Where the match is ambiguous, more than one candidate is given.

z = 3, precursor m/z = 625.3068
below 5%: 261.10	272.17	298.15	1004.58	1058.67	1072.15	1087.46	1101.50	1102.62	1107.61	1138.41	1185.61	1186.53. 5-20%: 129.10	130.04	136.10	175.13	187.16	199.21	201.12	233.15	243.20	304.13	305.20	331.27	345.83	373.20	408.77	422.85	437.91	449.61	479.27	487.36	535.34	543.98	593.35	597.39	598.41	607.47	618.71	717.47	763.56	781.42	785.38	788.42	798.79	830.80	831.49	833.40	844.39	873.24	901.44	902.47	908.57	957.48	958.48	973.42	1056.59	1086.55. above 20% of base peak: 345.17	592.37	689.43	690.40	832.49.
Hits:
  LC[Glutathione]SAHGVLVPGGFGVR, probable, 85%
  something else, outside chance, 15%
PTMs: glutathionylation on C2
Chemical formula: C80H128N24O24S2
Theoretical neutral mass: 1872.8975 Da
Error: +0.6 ppm
Explained intensity: 48%
Backbone bonds with an ion: 9 of 15
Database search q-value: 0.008
Stretches of unproven order: L1-S3, A4-G6, G12-F13, G14-V15
Peaks accounted for: 175.13 y1, 331.27 y3, 535.34 y5, 592.37 y6, 689.43 y7, 345.17 y7++, 788.42 y8, 901.44 y9, 422.85 y13+++, 437.91 b6++, 973.42 b7, 487.36 b7++, 1086.55 b8, 543.98 b8++, 1185.61 b9, 763.56 b13-H2O++, 690.40 y7 M+1, 902.47 y9 M+1, 1087.46 b8 M+1, 1186.53 b9 M+1

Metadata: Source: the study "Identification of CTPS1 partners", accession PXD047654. The sample was prepared from Homo sapiens. GFP-Trap agarose pull-down from NP-40 lysates, on-bead trypsin/LysC digestion, C18 StageTip desalting; nanoLC C18 (50 cm) 100 min gradient, Orbitrap Fusion, HCD with ion trap MS2, Sequest HT search. Recorded for this sample: strain: HEK293T; material: cells; extract: GFP-Trap immunoprecipitate, on-bead tryptic digest. The proteins underwent trypsin digestion. Mass spectrometer Orbitrap Fusion, fragmentation HCD. Fragments were measured at unit resolution, so match them within 0.5 m/z.